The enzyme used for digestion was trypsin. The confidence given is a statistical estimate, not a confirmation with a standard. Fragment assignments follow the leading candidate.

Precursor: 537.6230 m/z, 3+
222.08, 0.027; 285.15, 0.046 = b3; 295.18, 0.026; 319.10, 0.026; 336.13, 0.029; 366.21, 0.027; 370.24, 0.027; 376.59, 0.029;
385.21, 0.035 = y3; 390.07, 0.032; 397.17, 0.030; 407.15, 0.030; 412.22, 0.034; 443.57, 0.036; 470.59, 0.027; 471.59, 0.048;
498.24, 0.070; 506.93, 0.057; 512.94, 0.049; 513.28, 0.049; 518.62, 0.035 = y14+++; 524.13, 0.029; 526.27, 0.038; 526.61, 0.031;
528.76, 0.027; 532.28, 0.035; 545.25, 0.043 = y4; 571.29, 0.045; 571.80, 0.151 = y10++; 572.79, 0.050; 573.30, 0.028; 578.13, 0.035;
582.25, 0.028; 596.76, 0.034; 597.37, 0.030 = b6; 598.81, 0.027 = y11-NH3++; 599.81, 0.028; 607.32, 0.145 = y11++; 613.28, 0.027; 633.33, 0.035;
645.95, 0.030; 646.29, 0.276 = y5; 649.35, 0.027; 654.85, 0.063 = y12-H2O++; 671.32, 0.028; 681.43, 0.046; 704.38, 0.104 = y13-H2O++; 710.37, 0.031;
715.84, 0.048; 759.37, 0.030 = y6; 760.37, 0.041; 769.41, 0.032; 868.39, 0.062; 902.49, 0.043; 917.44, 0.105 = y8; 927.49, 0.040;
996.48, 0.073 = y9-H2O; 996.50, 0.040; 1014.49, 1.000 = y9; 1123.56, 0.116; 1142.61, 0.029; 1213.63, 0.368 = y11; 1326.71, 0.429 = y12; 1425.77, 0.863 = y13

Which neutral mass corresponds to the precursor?
Subtract 1.00728 from the m/z and multiply the result by 3: 1609.847 Da.

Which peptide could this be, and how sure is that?
GQVLAKPGTLTC(+57.02)HTK 0.99